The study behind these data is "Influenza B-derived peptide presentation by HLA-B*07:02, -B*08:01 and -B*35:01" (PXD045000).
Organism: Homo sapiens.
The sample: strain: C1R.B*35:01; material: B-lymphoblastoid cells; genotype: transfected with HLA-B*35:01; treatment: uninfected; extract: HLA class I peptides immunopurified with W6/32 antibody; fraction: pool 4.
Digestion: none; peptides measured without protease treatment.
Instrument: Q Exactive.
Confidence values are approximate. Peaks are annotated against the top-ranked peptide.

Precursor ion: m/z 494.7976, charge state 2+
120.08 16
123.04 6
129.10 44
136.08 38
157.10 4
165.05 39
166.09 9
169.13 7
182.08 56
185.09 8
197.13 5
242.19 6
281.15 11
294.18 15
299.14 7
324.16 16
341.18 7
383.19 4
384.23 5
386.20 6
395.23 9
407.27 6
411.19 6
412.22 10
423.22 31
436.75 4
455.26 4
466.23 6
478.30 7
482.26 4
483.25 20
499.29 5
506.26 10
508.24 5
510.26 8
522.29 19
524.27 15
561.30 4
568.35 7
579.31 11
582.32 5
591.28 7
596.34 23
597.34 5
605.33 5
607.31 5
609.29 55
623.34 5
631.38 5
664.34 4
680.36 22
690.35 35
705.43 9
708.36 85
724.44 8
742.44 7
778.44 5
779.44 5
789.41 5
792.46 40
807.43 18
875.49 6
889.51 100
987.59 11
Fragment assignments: y1 = 166.09, y2 = 294.18, y3 = 407.27, y4 = 478.30, y6 = 705.43, y7 = 792.46, y8 = 889.51, b2 = 197.13, b6 = 582.32, y8-NH3²⁺ = 436.75, a2 = 169.13, internal PSN = 299.14, internal SNLA = 386.20, internal PSNLA = 483.25, internal PSNLAL = 596.34
Best match: VPSNLALKF (99%)
Modified residues: none
Theoretical neutral mass: 987.5753 Da
Precursor mass error: +5.4 ppm
Bonds covered: 7 of 8
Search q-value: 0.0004
Protein match: Ras-related protein Rab-33A (RAB33A, Q14088)
Location: 161-169
Species: Homo sapiens
Precursor neutral mass: 987.581 Da
Likely interfering peptide: TPSPPEVVY/2 at m/z 494.75, with y1 = 182.08, y2 = 281.15, b4 = 383.19, b6 = 609.29, b7 = 708.36, b8 = 807.43